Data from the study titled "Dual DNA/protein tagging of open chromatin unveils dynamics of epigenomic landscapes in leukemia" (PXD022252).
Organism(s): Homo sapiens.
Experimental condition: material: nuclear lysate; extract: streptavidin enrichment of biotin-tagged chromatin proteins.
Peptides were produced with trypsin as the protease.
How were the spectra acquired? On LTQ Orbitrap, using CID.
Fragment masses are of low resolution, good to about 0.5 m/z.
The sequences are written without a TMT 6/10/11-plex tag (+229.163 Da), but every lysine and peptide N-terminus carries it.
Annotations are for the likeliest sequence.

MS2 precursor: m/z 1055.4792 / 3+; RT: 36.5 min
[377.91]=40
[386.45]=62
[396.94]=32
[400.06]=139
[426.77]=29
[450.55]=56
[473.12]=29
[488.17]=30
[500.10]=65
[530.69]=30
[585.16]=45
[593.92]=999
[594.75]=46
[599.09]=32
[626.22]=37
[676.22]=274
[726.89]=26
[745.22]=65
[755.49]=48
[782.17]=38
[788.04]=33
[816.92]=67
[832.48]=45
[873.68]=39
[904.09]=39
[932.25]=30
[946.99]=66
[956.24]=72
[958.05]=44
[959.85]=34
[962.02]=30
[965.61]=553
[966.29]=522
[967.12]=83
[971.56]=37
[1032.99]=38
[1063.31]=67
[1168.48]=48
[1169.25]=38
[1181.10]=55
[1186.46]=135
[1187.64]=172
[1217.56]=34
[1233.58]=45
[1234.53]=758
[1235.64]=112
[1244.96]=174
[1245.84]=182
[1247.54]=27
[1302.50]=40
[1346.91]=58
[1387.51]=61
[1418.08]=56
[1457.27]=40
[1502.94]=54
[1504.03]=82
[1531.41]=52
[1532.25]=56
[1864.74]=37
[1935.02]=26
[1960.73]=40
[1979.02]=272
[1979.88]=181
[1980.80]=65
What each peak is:
400.06	y3
1186.46	y10
593.92	y10²⁺
965.61	y17²⁺
1244.96	y23²⁺
1302.50	y24²⁺
676.22	b4
1234.53	b10
932.25	b16²⁺
626.22	y5-NH3
1168.48	y10-H2O
1960.73	b17-H2O
1187.64	y21²⁺ or b21-H2O²⁺
1235.64	b10 iso1
Candidates:
#1 TVMDGGLESDGPNMTEN(+0.98)GLEDESRPQR | 90%
Formula: C124[13C]4H207N36[15N]O52S2 | Share of listed intensity explained: 51% | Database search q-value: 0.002 | Precursor neutral mass: 3163.416 Da | Stretches of unproven order: T1-M3, G5-D10, G11-E16, G18-R24, P25-R27